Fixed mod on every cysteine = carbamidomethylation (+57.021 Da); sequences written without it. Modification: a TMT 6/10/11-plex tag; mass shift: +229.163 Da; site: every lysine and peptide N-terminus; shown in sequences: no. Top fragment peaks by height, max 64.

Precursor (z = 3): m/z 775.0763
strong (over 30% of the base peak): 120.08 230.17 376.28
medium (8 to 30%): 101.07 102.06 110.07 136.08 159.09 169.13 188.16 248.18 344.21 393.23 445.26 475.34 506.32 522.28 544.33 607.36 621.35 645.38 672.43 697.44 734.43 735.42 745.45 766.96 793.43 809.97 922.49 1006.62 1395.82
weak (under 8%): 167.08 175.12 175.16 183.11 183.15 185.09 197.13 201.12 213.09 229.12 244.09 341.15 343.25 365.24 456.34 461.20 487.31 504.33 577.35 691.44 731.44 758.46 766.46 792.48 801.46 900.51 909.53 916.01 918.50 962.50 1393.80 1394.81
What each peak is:
b1	393.23
b2	506.32
b3	607.36
b5	922.49
b8++	745.45
b9++	809.97
b11++	916.01
a1	365.24
immonium Q	101.07
immonium E	102.06
immonium Y	136.08
immonium W	159.09
whole tag	230.17
Best candidate: YLTWEPLKEPDQTNM
How sure: strong, 85%
Mods: only the fixed ones
Elemental formula: C100[13C]8H165N21[15N]2O31S
Monoisotopic mass: 2322.1972 Da
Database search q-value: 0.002
Termini: one end was not made by the enzyme
Stretches of unproven order: W4-E5, P6-K8, P10-D11, Q12-M15

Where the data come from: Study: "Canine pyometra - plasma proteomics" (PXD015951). The sample was sourced from Canis lupus familiaris. Recorded for this sample: material: blood plasma. The digestion used trypsin. Acquired on Q Exactive Plus.